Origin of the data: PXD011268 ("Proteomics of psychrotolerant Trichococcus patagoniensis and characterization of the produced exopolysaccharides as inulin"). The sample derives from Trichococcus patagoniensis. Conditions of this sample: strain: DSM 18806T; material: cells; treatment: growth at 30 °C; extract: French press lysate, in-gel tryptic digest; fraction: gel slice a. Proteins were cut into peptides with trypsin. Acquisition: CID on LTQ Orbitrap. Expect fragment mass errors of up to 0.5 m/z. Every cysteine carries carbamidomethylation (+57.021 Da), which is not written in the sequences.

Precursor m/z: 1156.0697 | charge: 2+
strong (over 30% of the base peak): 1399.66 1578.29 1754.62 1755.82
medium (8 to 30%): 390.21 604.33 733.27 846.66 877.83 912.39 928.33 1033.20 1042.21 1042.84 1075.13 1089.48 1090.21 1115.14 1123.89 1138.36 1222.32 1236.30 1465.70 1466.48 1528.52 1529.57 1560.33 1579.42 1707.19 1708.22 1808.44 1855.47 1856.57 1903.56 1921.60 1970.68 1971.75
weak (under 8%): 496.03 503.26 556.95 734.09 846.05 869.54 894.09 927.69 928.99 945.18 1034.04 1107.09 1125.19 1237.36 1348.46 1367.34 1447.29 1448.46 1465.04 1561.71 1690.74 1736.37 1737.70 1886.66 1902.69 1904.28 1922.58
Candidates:
1. VQIDTPEEYM[Oxidation]GSVIETISQR (confidence 99%)
Mods: oxidation on M10
Molecular formula: C98H159N25O37S
Theoretical neutral mass: 2310.1049 Da
Mass error: +8.6 ppm
Matched intensity: 75%
Backbone bonds with an ion: 14 of 19
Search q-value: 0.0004
Protein's organism: Trichococcus patagoniensis
Neutral mass: 2310.125 Da
Explained peaks: 390.21 = y3 | 503.26 = y4 | 556.95 = b5 | 604.33 = y5 | 733.27 = y6 | 734.09 = y6 isotope | 846.05 = y7 | 877.83 = y15++ | 894.09 = b8-H2O | 912.39 = b8 | 928.33 = y8-NH3 or y16++ | 945.18 = y8 | 1042.21 = y18++ | 1075.13 = b9 | 1089.48 = y10 | 1222.32 = b10 | 1236.30 = y11 | 1237.36 = y11 isotope | 1348.46 = b12-H2O | 1399.66 = y12 | 1447.29 = b13-H2O | 1465.70 = b13 | 1528.52 = y13 | 1529.57 = y13 isotope | 1561.71 = b14-NH3 | 1578.29 = b14 | 1579.42 = b14 isotope | 1690.74 = b15-NH3 | 1737.70 = y15-NH3 | 1754.62 = y15 | 1755.82 = y15 isotope | 1808.44 = b16 | 1855.47 = y16 | 1856.57 = y16 isotope | 1903.56 = b17-H2O | 1921.60 = b17 | 1922.58 = b17 isotope | 1970.68 = y17 | 1971.75 = y17 isotope